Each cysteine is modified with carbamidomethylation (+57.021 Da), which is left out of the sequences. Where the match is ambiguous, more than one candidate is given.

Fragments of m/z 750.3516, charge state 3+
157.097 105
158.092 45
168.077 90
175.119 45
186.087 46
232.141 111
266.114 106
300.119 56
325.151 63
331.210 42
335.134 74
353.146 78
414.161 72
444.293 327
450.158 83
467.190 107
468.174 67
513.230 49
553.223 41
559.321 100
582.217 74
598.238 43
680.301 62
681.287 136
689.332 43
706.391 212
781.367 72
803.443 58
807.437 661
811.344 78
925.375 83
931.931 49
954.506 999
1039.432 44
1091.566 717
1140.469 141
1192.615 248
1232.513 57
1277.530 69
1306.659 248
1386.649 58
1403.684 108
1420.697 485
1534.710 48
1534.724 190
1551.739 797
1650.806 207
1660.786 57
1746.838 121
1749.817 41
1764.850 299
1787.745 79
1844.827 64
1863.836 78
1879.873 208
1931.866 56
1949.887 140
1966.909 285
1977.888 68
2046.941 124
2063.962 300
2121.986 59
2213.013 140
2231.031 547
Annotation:
* 175.12 = y1 +R
* 232.14 = y2 +G
* 331.21 = y3 +V
* 444.29 = y4 +L
* 559.32 = y5 +D
* 706.39 = y6 +F
* 807.44 = y7 +T
* 954.51 = y8 +F
* 1091.57 = y9 +H
* 1192.62 = y10 +T
* 1306.66 = y11 +N
* 1420.70 = y12 +N
* 1551.74 = y13 +M
* 1650.81 = y14 +V
* 1764.85 = y15 +N
* 1879.87 = y16 +D
* 1966.91 = y17 +S
* 2063.96 = y18 +P
* 186.09 = b2 +QG
* 1403.68 = y12-NH3
* 1534.71 = y13-NH3
* 1746.84 = y15-H2O
* 931.93 = y16-NH3++
* 1949.89 = y17-NH3
* 2046.94 = y18-NH3
* 168.08 = b2-H2O
* 266.11 = b3-NH3
* 353.15 = b4-NH3
* 467.19 = b5-H2O
* 468.17 = b5-NH3
* 582.22 = b6-NH3
* 680.30 = b7-H2O
* 681.29 = b7-NH3
* 811.34 = b8-H2O
* 1039.43 = b10-H2O
* 1140.47 = b11-H2O
* 1277.53 = b12-H2O
* 1787.75 = b16-H2O
* 158.09 = a2
* 157.10 = int. VG
* 300.12 = int. PSD
* 414.16 = int. PSDN
* 513.23 = int. PSDNV
Likeliest peptide: QGPSDNVMNNTHFTFDLVGR - 99%
Mods: none
Molecular formula: C96H145N29O32S
Theoretical neutral mass: 2248.0331 Da
Error: -0.1 ppm
Explained intensity: 81%
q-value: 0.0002
Taxon: Trichoplusia ni

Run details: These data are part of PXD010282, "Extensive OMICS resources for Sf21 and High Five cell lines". Species listed for the study: Spodoptera frugiperda and Trichoplusia ni. Recorded for this sample: strain: High Five; material: cells; extract: tryptic peptides, high pH reversed-phase prefractionated; method: MaxQuant Andromeda peak list, HCD FTMS. Protein digestion was performed with trypsin. These are deconvoluted peaks, so an ion of higher charge, the precursor included, can appear at its 1+ m/z.